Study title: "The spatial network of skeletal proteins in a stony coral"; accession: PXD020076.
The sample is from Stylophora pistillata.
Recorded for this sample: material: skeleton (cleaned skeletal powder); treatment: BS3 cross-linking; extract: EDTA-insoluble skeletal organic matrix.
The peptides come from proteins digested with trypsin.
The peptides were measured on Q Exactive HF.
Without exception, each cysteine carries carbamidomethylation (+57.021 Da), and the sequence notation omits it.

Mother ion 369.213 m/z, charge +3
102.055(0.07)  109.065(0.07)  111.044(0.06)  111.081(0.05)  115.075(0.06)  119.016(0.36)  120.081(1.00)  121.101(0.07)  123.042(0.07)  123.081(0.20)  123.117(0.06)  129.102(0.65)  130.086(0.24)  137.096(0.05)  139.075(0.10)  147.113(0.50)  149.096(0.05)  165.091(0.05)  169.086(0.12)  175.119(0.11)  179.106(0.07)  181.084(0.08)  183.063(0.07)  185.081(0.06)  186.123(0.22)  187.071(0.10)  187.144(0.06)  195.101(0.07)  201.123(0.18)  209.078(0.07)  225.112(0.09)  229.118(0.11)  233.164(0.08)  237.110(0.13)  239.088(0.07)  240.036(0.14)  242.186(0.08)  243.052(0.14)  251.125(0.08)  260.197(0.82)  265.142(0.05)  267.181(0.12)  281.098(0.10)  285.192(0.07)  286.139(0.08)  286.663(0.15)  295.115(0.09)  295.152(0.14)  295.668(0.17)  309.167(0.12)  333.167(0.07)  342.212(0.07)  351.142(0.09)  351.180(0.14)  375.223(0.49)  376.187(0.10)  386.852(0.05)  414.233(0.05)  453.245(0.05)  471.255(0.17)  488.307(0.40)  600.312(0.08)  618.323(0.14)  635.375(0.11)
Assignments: 102.055 imm E; 120.081 imm F; 129.102 y1-H2O+; 130.086 y1-NH3+; 147.113 y1+; 186.123 b2+; 187.071 internal GE; 201.123 internal LD-CO; 229.118 internal LD; 242.186 y2-H2O+; 260.197 y2+; 267.181 b3-H2O+; 285.192 b3+; 286.139 internal VGE; 342.212 b4+; 375.223 y3+; 376.187 internal FLD; 414.233 internal KVGE; 453.245 b5-H2O+; 471.255 b5+; 488.307 y4+; 600.312 b6-H2O+; 618.323 b6+; 635.375 y5+
Call: GKVGEFLDLK
Chance of being right: 0.99
Other contenders: -
Formula: C51H84N12O15 | Share of listed intensity explained: 60% | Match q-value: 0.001 | Taxon: Stylophora pistillata | Neutral mass: 1104.617 Da | Order not shown by the fragments: G1-K2